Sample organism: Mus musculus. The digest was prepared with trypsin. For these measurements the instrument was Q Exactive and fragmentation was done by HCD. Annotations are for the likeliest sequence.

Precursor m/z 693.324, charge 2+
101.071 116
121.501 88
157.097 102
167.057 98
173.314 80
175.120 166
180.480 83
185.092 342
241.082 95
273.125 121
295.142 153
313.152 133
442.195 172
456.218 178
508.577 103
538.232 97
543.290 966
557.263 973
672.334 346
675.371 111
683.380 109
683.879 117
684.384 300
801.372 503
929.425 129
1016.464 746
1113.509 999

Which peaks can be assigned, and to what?
175.12	y1 +R
543.29	y5
672.33	y6 +E
801.37	y7 +E
929.43	y8 +Q
1016.46	y9 +S
1113.51	y10 +P
557.26	y10^2+
273.13	b2 +[+42.0106]-MV
456.22	y8-18^2+
157.10	internal PS-28
185.09	internal PS
295.14	internal PSQ-18
313.15	internal PSQ
442.20	internal PSQE
101.07	immonium Q

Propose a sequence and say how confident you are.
{"[+42.0106]-MVPSQEEPAAER": "near certain"}

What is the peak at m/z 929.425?
mz=929.425; ion=y8; description=the last 8 residues (QEEPAAER), charge 1+

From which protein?
Monocarboxylate transporter 10 (Slc16a10, Q3U9N9), residues 1 to 12.